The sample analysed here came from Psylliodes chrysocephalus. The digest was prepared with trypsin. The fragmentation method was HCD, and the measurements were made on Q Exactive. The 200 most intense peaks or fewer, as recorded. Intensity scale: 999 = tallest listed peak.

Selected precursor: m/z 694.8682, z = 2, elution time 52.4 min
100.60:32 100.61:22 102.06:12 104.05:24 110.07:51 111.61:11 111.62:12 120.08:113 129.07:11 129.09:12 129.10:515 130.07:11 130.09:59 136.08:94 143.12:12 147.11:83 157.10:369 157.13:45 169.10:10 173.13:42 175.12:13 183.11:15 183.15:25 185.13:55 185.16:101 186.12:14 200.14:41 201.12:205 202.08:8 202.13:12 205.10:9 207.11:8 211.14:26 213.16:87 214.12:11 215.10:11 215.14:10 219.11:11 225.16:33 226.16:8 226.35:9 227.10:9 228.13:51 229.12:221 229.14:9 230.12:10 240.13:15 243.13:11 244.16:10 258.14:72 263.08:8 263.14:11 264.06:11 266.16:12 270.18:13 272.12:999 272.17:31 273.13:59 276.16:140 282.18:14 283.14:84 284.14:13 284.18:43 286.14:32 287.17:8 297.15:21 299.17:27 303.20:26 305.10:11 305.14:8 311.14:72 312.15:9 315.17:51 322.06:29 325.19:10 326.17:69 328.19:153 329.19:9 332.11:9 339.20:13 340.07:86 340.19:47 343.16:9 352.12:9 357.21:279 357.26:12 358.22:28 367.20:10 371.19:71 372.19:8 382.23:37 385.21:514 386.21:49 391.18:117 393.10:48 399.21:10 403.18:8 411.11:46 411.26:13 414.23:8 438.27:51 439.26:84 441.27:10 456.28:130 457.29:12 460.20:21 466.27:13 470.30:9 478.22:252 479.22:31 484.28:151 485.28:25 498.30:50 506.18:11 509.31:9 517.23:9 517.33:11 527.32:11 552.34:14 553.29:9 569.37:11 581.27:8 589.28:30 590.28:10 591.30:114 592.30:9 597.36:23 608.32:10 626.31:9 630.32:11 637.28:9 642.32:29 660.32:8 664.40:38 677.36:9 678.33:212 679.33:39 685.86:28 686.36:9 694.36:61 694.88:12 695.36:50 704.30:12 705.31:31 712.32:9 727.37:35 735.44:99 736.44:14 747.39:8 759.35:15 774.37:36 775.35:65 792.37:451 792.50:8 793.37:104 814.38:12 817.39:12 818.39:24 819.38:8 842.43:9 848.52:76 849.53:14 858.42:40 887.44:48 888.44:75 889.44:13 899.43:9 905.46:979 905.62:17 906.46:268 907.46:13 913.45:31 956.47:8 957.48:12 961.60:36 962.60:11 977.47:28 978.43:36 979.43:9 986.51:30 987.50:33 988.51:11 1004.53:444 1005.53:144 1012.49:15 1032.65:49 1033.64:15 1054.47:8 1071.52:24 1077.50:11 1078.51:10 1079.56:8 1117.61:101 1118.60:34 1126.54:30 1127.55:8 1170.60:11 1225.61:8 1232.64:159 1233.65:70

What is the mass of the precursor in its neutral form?
That works out to 1387.722 Da: (m/z − 1.00728) × 2.

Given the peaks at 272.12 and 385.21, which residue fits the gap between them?
A residue mass of 113.08, that of leucine or isoleucine (L/I), matches the observed gap of 113.09.

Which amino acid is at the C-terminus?
Lysine, written K.

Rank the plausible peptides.
GVDLVLNSLSDEK
Est. probability: 99%
Next best: none

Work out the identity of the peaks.
102.06	immonium E
129.10	a2
130.09	y1-17
147.11	y1
157.10	b2
173.13	int. SL-28
183.11	int. SL-18
185.16	int. LV-28
200.14	int. LN-28
201.12	int. SL
202.08	int. NS
202.13	int. SL M+1
213.16	int. LV
215.10	int. VD
228.13	int. LN
229.12	int. DL
230.12	int. DL M+1
258.14	y2-18
272.12	b3
273.13	b3 M+1
276.16	y2
315.17	int. LNS
328.19	int. VDL
329.19	int. VDL M+1
332.11	int. SDE
357.21	a4
358.22	a4 M+1
367.20	b4-18
385.21	b4
386.21	b4 M+1
391.18	y3
403.18	int. SLSD
414.23	int. VLNS
441.27	int. DLVL
456.28	a5
457.29	a5 M+1
460.20	y4-18
466.27	b5-18
478.22	y4
479.22	y4 M+1
484.28	b5
485.28	b5 M+1
569.37	a6
591.30	y5
592.30	y5 M+1
597.36	b6
660.32	y6-18
678.33	y6
679.33	y6 M+1
685.86	parent-18^2+
686.36	parent-18^2+ M+1
774.37	y7-18
775.35	y7-17
792.37	y7
793.37	y7 M+1
887.44	y8-18
888.44	y8-17
889.44	y8-17 M+1
905.46	y8
906.46	y8 M+1
907.46	y8 M+2
986.51	y9-18
987.50	y9-17
1004.53	y9
1005.53	y9 M+1
1117.61	y10
1232.64	y11
1233.65	y11 M+1

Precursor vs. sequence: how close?
The computed m/z is 694.8670; the error is therefore +1.7 ppm.

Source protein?
Uncharacterized protein (PSYICH_LOCUS4384, A0A9P0CR35), residues 1535 to 1547.

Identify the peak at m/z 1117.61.
You are looking at y10 at m/z 1117.61, which corresponds to the last 10 residues (LVLNSLSDEK), charge 1+.

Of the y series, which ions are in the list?
y1, y2, y3, y4, y5, y6, y7, y8, y9, y10 and y11.